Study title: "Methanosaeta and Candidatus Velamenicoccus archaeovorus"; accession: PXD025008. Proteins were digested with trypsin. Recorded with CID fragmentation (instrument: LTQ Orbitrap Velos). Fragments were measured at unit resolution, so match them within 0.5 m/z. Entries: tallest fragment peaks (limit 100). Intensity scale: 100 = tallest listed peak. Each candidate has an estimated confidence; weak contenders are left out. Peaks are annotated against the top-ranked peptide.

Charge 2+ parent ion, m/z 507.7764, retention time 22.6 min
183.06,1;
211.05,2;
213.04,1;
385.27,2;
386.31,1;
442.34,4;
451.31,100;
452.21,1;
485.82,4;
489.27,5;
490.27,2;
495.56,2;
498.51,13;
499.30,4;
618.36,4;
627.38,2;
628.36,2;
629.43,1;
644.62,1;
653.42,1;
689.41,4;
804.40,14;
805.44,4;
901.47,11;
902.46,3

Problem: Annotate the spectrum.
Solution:
- 442.34: y9-H2O++
- 451.31: y9++
- 489.27: y5
- 490.27: y5 isotope
- 498.51: precursor-H2O++
- 618.36: y6
- 689.41: y7
- 804.40: y8
- 805.44: y8 isotope
- 901.47: y9
- 902.46: y9 isotope

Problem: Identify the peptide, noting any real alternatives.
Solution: IPDAEAATVK
Chance of being right: 0.99

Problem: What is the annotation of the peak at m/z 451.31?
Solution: m/z 451.31 is due to y9++, that is, the last 9 residues (PDAEAATVK), charge 2+.

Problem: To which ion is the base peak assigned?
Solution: Identity of m/z 451.31: y9++ - the last 9 residues (PDAEAATVK), charge 2+.